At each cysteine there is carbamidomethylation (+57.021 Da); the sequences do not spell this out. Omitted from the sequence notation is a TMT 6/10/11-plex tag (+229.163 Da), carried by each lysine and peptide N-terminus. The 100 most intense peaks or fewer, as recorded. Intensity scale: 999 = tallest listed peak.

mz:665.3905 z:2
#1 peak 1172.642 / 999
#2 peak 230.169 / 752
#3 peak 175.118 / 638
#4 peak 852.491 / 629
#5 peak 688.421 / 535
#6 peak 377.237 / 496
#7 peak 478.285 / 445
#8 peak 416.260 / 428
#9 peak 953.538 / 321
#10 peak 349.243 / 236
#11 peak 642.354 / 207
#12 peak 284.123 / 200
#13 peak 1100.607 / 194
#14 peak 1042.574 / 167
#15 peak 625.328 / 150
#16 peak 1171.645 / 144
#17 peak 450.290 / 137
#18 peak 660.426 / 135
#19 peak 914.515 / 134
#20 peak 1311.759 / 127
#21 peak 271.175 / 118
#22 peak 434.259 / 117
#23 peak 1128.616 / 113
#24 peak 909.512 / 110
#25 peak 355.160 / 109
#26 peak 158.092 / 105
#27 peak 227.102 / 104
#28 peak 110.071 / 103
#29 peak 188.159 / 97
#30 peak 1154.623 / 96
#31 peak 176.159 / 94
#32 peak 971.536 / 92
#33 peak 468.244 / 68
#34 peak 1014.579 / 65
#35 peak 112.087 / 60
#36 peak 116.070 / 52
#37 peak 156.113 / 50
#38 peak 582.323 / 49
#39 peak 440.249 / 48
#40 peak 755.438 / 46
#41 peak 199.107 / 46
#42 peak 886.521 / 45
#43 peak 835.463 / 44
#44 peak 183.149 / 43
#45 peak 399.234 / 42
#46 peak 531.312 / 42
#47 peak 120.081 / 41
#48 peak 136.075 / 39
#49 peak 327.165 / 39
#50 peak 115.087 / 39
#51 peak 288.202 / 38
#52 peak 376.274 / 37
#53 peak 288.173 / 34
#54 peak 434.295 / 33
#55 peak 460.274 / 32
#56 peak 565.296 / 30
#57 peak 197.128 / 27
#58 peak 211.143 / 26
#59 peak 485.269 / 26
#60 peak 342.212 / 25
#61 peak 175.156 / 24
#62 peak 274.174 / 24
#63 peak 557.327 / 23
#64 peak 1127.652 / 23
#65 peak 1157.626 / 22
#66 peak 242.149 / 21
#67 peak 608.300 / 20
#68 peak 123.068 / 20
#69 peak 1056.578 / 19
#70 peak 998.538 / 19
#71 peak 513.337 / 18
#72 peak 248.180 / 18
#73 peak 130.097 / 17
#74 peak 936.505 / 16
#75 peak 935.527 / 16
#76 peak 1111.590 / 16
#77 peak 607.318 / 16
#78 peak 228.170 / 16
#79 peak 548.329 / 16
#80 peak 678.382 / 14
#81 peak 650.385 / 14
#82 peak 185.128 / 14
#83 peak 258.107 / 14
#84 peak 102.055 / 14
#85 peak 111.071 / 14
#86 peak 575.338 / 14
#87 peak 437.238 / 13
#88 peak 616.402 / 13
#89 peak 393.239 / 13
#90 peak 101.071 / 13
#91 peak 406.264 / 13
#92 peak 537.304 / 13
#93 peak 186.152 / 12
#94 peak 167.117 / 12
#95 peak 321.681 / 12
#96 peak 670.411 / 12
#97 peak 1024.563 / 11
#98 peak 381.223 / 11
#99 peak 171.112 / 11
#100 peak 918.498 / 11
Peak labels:
- y1 +R, 175.118
- y2 +L, 288.202
- y4 +GA, 416.260
- y6 +PE, 642.354
- y6^2, 321.681
- y7 +L, 755.438
- y8 +P, 852.491
- y9 +T, 953.538
- b1 +F, 377.237
- b2 +T, 478.285
- b3 +P, 575.338
- b4 +L, 688.421
- b6 +PE, 914.515
- b7 +G, 971.536
- b8 +A, 1042.574
- y1-NH3, 158.092
- y2-NH3, 271.175
- y3-NH3, 342.212
- y4-NH3, 399.234
- y6-NH3, 625.328
- y8-NH3, 835.463
- y9-H2O, 935.527
- y9-NH3, 936.505
- b2-H2O, 460.274
- b3-H2O, 557.327
- b4-H2O, 670.411
- b8-H2O, 1024.563
- a1, 349.243
- a2, 450.290
- a4, 660.426
- a6, 886.521
- a8, 1014.579
- int. TP-CO, 171.112
- int. PL-CO, 183.149
- int. AL, 185.128
- int. TP, 199.107
- int. PL, 211.143
- int. PE, 227.102
- int. GAL, 242.149
- int. EGA, 258.107
- int. PEG, 284.123
- int. PEGA, 355.160
- int. PLPE, 437.238
- int. PEGAL, 468.244
- int. PLPEGA, 565.296
- immonium E, 102.055
- immonium R-NH3, 112.087
- immonium F, 120.081
- cleaved tag, 230.169
What it could be:
- FTPLPEGALR [secure]
Modified residues: only the fixed ones
Elemental formula: C59[13C]4H101N14[15N]O16
Calculated monoisotopic mass: 1328.7655 Da
Precursor mass error: +0.7 ppm
Bonds covered: 8 of 9
Protein match: CAAX prenyl protease (NEMVEDRAFT_v1g136688, A7SXF6)

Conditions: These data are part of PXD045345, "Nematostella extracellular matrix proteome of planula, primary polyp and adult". Sample species: Nematostella vectensis. Recorded for this sample: material: decellularized mesoglea (extracellular matrix). The proteins had been digested by trypsin. Data were collected on Q Exactive.